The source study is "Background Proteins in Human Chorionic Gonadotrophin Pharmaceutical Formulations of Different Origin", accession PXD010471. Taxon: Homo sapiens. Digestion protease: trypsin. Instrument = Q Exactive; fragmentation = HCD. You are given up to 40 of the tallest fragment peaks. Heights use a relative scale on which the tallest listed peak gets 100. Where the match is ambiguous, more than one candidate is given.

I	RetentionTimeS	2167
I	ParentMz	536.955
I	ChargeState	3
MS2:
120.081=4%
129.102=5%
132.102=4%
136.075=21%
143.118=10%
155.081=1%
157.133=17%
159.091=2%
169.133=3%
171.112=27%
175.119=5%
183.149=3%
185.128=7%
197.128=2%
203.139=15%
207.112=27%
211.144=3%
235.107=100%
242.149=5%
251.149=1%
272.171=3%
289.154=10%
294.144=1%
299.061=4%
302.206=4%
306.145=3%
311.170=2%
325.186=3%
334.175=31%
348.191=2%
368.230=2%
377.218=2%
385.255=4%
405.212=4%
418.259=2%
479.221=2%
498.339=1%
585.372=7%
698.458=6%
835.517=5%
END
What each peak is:
* 175.12 = y1
* 385.26 = y3
* 498.34 = y4
* 585.37 = y5
* 698.46 = y6
* 835.52 = y7
* 418.26 = y7^2
* 185.13 = b2
* 368.23 = y3-17
* 325.19 = b4-18
* 157.13 = a2
Best candidate: ALASECAQHLSLPLR
P(correct): 98%
Modified residues: none
Molecular formula: C69H117N21O21S
Bonds covered: 7 of 14
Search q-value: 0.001
Protein: Peptidoglycan recognition protein 1 (PGLYRP1, O75594)
Protein positions: 41-55